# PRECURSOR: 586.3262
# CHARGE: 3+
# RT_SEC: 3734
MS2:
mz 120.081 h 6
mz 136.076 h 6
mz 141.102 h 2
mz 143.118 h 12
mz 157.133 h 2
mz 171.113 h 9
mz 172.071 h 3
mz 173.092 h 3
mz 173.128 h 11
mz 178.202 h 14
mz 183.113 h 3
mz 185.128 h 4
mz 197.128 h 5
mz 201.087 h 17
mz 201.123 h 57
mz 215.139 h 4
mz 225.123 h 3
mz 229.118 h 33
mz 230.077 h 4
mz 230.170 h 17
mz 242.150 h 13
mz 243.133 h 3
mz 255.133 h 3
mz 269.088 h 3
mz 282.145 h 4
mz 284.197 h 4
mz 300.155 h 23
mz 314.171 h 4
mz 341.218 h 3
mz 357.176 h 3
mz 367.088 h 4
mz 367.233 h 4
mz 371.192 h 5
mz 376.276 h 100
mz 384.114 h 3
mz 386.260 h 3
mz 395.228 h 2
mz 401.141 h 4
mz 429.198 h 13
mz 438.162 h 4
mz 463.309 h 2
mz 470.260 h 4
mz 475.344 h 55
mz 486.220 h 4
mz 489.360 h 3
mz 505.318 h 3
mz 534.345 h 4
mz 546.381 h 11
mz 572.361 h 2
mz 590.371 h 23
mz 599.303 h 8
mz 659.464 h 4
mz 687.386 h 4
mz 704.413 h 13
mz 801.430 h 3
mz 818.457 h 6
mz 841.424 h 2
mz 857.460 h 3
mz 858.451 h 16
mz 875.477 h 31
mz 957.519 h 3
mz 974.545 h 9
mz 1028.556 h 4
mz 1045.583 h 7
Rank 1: DLAEIGIAVGNNDVK[TMT6plex]
Confidence in the match: very high, 99%
Error: -0.1 ppm; Intensity explained: 82%; Backbone bonds with an ion: 12 of 14
Peak identities:
- internal IG-CO, 143.118
- internal LA-CO, 157.133
- internal IG, 171.113
- internal GN, 172.071
- internal AE-CO, 173.092
- internal LA, 185.128
- internal AE, 201.087
- a2+, 201.123
- internal EI-CO, 215.139
- internal EI-H2O, 225.123
- b2+, 229.118
- internal ND, 230.077
- whole tag, 230.170
- internal GIA, 242.150
- internal EI, 243.133
- b3-H2O+, 282.145
- internal IGI, 284.197
- b3+, 300.155
- internal LAE, 314.171
- internal GIAV, 341.218
- internal AEIG, 371.192
- y1+, 376.276
- internal GNND, 401.141
- b4+, 429.198
- y2+, 475.344
- y3-H2O+, 572.361
- y3+, 590.371
- b6+, 599.303
- y4-NH3+, 687.386
- y4+, 704.413
- y5-NH3+, 801.430
- y5+, 818.457
- y6-H2O+, 857.460
- y6-NH3+, 858.451
- y6+, 875.477
- y7-NH3+, 957.519
- y7+, 974.545
- y8-NH3+, 1028.556
- y8+, 1045.583

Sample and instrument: The sample analysed here came from Mus musculus. The peptides result from digestion with trypsin. Recorded with HCD fragmentation (instrument: Orbitrap Fusion Lumos).